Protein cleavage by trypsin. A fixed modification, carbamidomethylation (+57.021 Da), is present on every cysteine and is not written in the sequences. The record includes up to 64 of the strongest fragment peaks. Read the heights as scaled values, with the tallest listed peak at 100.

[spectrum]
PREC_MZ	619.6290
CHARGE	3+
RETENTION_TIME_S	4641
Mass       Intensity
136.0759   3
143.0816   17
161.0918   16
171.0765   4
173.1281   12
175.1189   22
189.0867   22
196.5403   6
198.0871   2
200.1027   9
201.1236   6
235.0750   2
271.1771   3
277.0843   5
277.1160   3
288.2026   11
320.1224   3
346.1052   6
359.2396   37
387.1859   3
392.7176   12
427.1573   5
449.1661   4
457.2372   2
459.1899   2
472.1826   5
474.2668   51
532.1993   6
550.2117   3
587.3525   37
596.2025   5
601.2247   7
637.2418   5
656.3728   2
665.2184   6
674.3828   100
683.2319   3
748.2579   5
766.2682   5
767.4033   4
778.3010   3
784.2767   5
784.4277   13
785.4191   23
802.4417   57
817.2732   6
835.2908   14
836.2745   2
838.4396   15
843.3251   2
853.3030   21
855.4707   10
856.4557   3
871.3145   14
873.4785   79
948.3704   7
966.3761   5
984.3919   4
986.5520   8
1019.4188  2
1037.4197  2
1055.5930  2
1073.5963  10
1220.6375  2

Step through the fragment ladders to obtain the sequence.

The precursor's neutral mass is 1855.865 Da, given m/z 619.6290 and charge 3+.

The y-ion series, read from the C-terminus, with a start of 19.018 (water plus a proton):
y1 175.1189: +156.1011 = R
y2 288.2026: +113.0837 = L/I
y3 359.2396: +71.0370 = A
y4 474.2668: +115.0272 = D
y5 587.3525: +113.0857 = L/I
y6 674.3828: +87.0303 = S
y7 802.4417: +128.0589 = Q
y8 873.4785: +71.0368 = A
y10 1073.5963: +200.1178 = a gap, perhaps L/I + S, or T + V
y11 1220.6375: +147.0412 = M(+15.99)
Intact peptide (MH+) less the final y ion: 636.23 = unidentified residues

b series, read from the N-terminus, starting from a proton (1.007):
b2 189.0867: +188.0794 = a gap, perhaps G + M, or S + T
b? 637.2418: +448.1551 = unidentified residues
b? 784.2767: +147.0349 = M(+15.99)
b? 871.3145: +87.0378 = S
b? 984.3919: +113.0774 = L/I

Result: <188.0794><448.1551>M[+15.9949]SLAQSLDALR, incomplete where a mass is shown. L is written for L/I.

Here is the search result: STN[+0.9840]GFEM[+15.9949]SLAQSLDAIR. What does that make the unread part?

188.0794: ST, 188.080 by calculation
448.1551: N[+0.9840]GFE, 448.159 by calculation
Calculated mass 1855.862 Da; observed 1855.865 Da.

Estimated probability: 95%
Peak identities:
674.3828	y6
873.4785	y8
802.4417	y7
474.2668	y4
359.2396	y3
587.3525	y5
785.4191	y7-NH3
175.1189	y1
189.0867	b2
853.3030	b8-H2O
161.0918	a2
871.3145	b8
784.4277	y7-H2O
392.7176	y7-H2O²⁺
173.1281	int(SL-CO)
288.2026	y2
1073.5963	y10
855.4707	y8-H2O
200.1027	int(AQ)
201.1236	int(SL)
766.2682	b7-H2O
784.2767	b7
637.2418	b6
277.0843	int(EM[+15.9949])
984.3919	b9
449.1661	int(N[+0.9840]GFE)
171.0765	b2-H2O
320.1224	int(N[+0.9840]GF)
856.4557	y8-NH3
277.1160	int(FE)
271.1771	y2-NH3
387.1859	int(SLDA)
235.0750	int(M[+15.9949]S)
656.3728	y6-H2O
1055.5930	y10-H2O
1037.4197	b10-H2O
1220.6375	y11
457.2372	y4-NH3